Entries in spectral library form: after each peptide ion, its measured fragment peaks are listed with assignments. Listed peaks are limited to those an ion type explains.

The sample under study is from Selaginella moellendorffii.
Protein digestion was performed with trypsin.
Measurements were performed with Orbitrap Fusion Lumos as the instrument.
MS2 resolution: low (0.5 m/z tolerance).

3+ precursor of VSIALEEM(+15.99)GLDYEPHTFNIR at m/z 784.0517
589.11 [0.15] <y9++>
646.62 [0.32] <y10++>
722.29 [0.37] <y18+++>
731.66 [0.47] <y12++>
751.37 [0.29] <y19+++>
805.14 [0.25] <y13++>
869.78 [0.56] <y14++>
934.35 [0.96] <y15++>
990.83 [0.97] <y16++>
1026.40 [1.00] <y17++>
1082.94 [0.22] <y18++>
Certainty: very strong

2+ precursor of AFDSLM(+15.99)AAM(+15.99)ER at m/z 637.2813
451.28 [0.16] <y3+>
522.35 [0.43] <y4+>
528.52 [0.11] <y9++>
593.45 [0.25] <y5+>
628.56 [1.00] <precursor-H2O++>
740.50 [0.31] <y6+>
741.52 [0.12] <y6+ iso1>
752.51 [0.11] <b7+>
805.57 [0.41] <b8-H2O+>
806.58 [0.18] <b8-H2O+ iso1>
940.59 [0.19] <y8+>
1055.70 [0.14] <y9+>
Certainty: very strong

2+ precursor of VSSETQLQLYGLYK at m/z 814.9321
480.44 [0.31] <y4+>
643.58 [0.42] <y5+>
713.26 [1.00] <y12-H2O++>
756.63 [0.59] <y6+>
884.72 [0.76] <y7+>
986.85 [0.65] <b9+>
997.85 [0.45] <y8+>
1125.88 [0.31] <y9+>
1226.86 [0.36] <y10+>
Certainty: very strong